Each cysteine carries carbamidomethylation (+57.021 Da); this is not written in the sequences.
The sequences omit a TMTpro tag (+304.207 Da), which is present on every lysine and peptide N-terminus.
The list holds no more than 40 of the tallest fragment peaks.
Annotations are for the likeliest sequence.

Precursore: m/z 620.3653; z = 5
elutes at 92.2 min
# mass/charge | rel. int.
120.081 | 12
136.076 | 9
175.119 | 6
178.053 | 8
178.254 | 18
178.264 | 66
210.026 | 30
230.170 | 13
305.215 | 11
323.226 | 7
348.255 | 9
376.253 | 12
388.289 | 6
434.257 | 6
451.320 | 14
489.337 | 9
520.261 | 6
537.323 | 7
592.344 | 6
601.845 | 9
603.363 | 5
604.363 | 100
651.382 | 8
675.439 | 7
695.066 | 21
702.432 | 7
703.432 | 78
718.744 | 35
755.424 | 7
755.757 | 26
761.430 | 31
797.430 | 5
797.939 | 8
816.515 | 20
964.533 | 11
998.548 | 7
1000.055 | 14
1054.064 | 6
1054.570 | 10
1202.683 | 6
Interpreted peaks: 136.076 imm Y | 175.119 y1 | 305.215 tag ion | 348.255 a1 | 376.253 b1 | 489.337 b2 | 537.323 y6(2+) | 601.845 y7(2+) | 604.363 b3 | 651.382 y8(2+) | 675.439 a4 | 695.066 y12(3+) | 703.432 b4 | 718.744 y13(3+) | 761.430 y14(3+) | 797.430 y10(2+) | 816.515 b5 | 1202.683 y7
Putative peptide: ALDVIQAGKEYVEHTVKER, very high
Mods: only the fixed ones | Formula: C120[13C]21H232N30[15N]6O40 | Share of listed intensity explained: 57% | Bond coverage: 12 of 18 | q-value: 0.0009 | Protein match: DnaJ homolog subfamily C member 8 (Dnajc8, Q6NZB0) | Location: 119-137 | Species: Mus musculus | Neutral mass: 3096.790 Da | Stretches of unproven order: G8-K9, E10-Y11, H14-E18

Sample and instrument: The sample material stems from Mus musculus. The sample: material: heart. Protein digestion was performed with trypsin. Instrument = Orbitrap Fusion Lumos; fragmentation = HCD.